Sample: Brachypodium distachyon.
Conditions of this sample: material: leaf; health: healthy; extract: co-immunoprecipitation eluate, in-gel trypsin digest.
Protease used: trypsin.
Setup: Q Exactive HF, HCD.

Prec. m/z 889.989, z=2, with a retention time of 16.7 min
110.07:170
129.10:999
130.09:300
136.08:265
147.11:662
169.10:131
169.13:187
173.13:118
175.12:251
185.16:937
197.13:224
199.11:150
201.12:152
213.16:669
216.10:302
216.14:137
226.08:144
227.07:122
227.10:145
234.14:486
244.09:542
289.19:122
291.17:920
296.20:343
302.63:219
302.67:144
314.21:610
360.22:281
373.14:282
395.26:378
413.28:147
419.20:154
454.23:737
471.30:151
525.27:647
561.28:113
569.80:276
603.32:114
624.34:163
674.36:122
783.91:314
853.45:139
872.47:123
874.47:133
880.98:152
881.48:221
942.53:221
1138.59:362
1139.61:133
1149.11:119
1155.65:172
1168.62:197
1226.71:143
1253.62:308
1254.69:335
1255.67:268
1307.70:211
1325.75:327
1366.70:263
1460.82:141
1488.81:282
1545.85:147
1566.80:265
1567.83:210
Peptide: VITVLDERTQVAYGSK
Confidence: secure
Backbone bonds with an ion: 12 of 15
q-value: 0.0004
Protein match: Sedoheptulose-1,7-bisphosphatase, chloroplastic (LOC100828873, I1HTG2)
Position in protein: 350-365
Neutral mass: 1777.963 Da
Order not fixed by the main ion series: V1-I2, E7-R8, T9-Q10
Matched peaks: 147.11 is y1; 234.14 is y2; 291.17 is y3; 454.23 is y4; 525.27 is y5; 624.34 is y6; 853.45 is y8; 1138.59 is y10; 569.80 is y10²⁺; 1253.62 is y11; 1366.70 is y12; 1566.80 is y14; 783.91 is y14²⁺; 213.16 is b2; 314.21 is b3; 413.28 is b4; 1155.65 is b10; 1254.69 is b11; 1325.75 is b12; 1488.81 is b13; 1545.85 is b14; 129.10 is y1-H2O; 130.09 is y1-NH3; 216.14 is y2-H2O; 561.28 is y10-NH3²⁺; 296.20 is b3-H2O; 395.26 is b4-H2O; 185.16 is a2; 1226.71 is a11; 1460.82 is a13; 880.98 is parent-H2O²⁺; 881.48 is parent-NH3²⁺; 173.13 is int(TV-CO); 201.12 is int(TV); 136.08 is imm Y